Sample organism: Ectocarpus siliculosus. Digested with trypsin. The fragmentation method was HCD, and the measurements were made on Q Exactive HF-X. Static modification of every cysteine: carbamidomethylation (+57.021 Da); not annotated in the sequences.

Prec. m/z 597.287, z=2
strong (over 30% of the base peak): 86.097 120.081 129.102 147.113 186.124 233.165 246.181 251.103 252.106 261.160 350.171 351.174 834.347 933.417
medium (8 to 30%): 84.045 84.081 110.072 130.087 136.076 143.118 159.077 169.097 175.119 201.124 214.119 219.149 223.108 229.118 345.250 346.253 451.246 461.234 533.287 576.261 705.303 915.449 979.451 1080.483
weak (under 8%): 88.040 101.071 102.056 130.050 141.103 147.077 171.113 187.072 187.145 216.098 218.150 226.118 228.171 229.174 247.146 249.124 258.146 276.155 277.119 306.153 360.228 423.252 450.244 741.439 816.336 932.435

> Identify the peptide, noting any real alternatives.
IFVEQ[Deamidated]DGQEK [99%]

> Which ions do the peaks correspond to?
84.045: immonium E-H2O; 84.081: immonium K-NH3; 86.097: immonium L/I; 88.040: immonium D; 101.071: immonium Q; 102.056: immonium E; 120.081: immonium F; 129.102: y1-H2O; 130.087: y1-NH3; 147.113: y1; 201.124: internal VE-CO; 219.149: internal FV-CO; 229.118: internal VE; 233.165: a2; 247.146: internal FV; 258.146: y2-H2O; 261.160: b2; 276.155: y2; 360.228: b3; 461.234: y4; 576.261: y5; 705.303: y6; 816.336: y7-H2O; 834.347: y7; 933.417: y8; 1080.483: y9

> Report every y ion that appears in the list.
y1, y2, y4, y5, y6, y7, y8 and y9.

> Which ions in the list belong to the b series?
b2 and b3.